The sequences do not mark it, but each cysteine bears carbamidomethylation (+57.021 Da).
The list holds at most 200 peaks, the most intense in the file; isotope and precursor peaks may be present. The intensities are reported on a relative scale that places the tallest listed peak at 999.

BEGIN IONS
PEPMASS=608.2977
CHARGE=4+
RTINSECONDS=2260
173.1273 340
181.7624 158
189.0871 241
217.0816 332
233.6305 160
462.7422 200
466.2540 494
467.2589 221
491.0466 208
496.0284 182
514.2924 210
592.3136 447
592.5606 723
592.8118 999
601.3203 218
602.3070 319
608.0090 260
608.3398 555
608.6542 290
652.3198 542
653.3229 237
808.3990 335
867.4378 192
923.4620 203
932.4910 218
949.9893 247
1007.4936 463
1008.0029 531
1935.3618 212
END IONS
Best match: SESIDFGSVTHFTVGTLGEPGHR
Est. probability: 0.90
Precursor mass error: +0.2 ppm
Explained intensity: 40%
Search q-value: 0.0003
Protein match: Uncharacterized protein (FEAC_20850, A0A0D8FSH9)
Protein's organism: Ferrimicrobium acidiphilum
Order not shown by the fragments: S1-E2, S3-I4, F6-V14, G15-L17, G18-E19, P20-R23
Annotated peaks: 189.0871 (a2) | 217.0816 (b2) | 233.6305 (y4++) | 466.2540 (y4) | 467.2589 (y4 13C) | 652.3198 (y6) | 653.3229 (y6 13C) | 867.4378 (y17-H2O++) | 923.4620 (y9) | 949.9893 (y18++) | 1007.4936 (y19++) | 1008.0029 (y19++ 13C)

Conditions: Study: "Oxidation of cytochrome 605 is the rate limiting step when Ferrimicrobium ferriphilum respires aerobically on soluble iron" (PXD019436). This one is from Ferrimicrobium acidiphilum DSM 19497. The sample: strain: DSM 19497; material: cells. The digesting enzyme was trypsin. Acquisition details: instrument Orbitrap Fusion, fragmentation HCD.